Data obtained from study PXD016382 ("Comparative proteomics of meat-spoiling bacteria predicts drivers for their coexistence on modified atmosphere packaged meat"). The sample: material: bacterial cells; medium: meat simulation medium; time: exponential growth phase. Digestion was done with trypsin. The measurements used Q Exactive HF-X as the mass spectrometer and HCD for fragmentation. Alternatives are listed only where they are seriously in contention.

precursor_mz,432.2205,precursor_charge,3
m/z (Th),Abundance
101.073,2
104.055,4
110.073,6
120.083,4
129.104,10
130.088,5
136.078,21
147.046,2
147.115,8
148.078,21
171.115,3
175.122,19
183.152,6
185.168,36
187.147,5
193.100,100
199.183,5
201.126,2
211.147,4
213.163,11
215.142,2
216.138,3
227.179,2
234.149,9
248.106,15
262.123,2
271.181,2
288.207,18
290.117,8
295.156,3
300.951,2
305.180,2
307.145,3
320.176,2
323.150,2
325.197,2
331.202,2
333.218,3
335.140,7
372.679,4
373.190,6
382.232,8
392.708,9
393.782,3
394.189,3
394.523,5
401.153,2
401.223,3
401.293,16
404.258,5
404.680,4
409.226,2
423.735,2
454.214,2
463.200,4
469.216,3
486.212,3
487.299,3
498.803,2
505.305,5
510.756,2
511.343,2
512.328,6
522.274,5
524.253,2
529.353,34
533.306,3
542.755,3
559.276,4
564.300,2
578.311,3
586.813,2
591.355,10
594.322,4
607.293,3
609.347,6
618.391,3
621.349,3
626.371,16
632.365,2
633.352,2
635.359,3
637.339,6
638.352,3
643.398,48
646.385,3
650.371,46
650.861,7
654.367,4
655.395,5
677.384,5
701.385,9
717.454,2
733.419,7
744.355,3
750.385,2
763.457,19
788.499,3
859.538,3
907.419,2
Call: LPLYHM[Oxidation]DAYR
P(correct): 90%
Next best: nothing close
Modifications: oxidation on M6; Calculated monoisotopic mass: 1293.6176 Da; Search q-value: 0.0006; Source protein: tRNA threonylcarbamoyladenosine biosynthesis protein TsaE (tsaE, A0A1D2K4Q0); Protein positions: 71-80; Taxon: Brochothrix thermosphacta; Observed mass: 1293.640 Da
Peak labels:
136.078 imm(Y)
175.122 y(1)
183.152 a(2)
110.073 imm(H)
394.523 y(9)³⁺
211.147 b(2)
372.679 y(6)-CH4SO²⁺
104.055 imm(M)
404.680 y(6)²⁺
486.212 y(7)²⁺
607.293 y(5)-CH4SO
542.755 y(8)²⁺
487.299 b(4)
744.355 y(6)-CH4SO
409.226 y(3)
907.419 y(7)-CH4SO
524.253 y(4)
454.214 y(7)-CH4SO²⁺
320.176 y(2)-H2O
510.756 y(8)-CH4SO²⁺
Probable co-eluting peptide: LGGAHAAVITAVSK, 3+, precursor 432.26. Ions: y(1) 147.115, b(2) 171.115, y(2) 234.149, y(3) 333.218, y(4) 404.258, y(5) 505.305, b(7) 578.311, y(6) 618.391, b(8) 677.384, y(8) 788.499, y(9) 859.538